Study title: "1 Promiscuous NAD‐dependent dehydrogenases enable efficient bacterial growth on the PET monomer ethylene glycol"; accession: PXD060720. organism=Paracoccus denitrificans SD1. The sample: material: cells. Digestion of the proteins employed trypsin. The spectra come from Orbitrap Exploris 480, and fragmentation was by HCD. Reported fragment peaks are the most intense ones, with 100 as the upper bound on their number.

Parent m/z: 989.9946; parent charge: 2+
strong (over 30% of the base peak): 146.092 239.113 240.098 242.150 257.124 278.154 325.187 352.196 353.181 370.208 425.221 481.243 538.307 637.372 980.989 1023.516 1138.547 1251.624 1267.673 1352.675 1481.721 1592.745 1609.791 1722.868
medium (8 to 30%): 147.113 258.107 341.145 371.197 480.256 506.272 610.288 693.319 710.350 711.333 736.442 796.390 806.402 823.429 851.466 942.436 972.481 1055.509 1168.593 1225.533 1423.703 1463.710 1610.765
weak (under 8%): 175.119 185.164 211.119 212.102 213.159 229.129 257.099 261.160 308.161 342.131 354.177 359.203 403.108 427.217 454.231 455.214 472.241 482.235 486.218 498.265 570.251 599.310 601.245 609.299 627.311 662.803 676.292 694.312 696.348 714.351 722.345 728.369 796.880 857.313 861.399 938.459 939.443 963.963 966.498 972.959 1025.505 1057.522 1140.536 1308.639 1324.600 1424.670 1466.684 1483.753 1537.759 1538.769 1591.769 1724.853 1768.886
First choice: QQIQETIDGDDVVLFMK, probability 99%
Modifications: none | Error: +1.5 ppm | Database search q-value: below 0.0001 | Measured neutral mass: 1977.975 Da | Order not shown by the fragments: none
Assigned peaks: 147.113 y1 | 185.164 internal VL-CO | 213.159 internal VL | 229.129 a2 | 239.113 b2-H2O | 240.098 b2-NH3 | 242.150 internal QI | 257.124 b2 | 258.107 internal QE | 261.160 internal LF | 278.154 y2 | 352.196 b3-H2O | 353.181 b3-NH3 | 370.208 b3 | 403.108 internal DGDD | 425.221 y3 | 472.241 internal IQET | 480.256 b4-H2O | 481.243 b4-NH3 | 498.265 b4 | 538.307 y4 | 599.310 a5 | 609.299 b5-H2O | 610.288 b5-NH3 | 627.311 b5 | 637.372 y5 | 710.350 b6-H2O | 711.333 b6-NH3 | 736.442 y6 | 796.390 y14-H2O²⁺ | 796.880 y14-NH3²⁺ | 823.429 b7-H2O | 851.466 y7 | 938.459 b8-H2O | 939.443 b8-NH3 | 966.498 y8 | 980.989 precursor-H2O²⁺ | 1023.516 y9 | 1138.547 y10 | 1225.533 b11-H2O | 1251.624 y11 | 1324.600 b12-H2O | 1352.675 y12 | 1424.670 b13-NH3 | 1463.710 y13-H2O | 1481.721 y13 | 1591.769 y14-H2O | 1592.745 y14-NH3 | 1609.791 y14 | 1722.868 y15